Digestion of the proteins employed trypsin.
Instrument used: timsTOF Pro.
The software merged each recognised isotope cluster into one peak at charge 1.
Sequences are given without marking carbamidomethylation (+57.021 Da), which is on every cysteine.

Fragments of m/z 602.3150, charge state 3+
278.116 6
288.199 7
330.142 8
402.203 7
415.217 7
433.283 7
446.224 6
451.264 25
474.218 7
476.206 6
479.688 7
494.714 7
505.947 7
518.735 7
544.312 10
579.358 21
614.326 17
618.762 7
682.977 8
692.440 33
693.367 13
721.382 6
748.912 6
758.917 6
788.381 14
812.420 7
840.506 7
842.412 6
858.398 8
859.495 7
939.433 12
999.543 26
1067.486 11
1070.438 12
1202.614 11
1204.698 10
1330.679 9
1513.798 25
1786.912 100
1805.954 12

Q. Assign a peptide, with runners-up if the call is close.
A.
  QYKGTIDCFLKIYR 99%

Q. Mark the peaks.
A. 451.264 y3, 579.358 y4, 614.326 y9++, 692.440 y5, 693.367 y11++, 788.381 b7-H2O, 999.543 y7, 1513.798 y12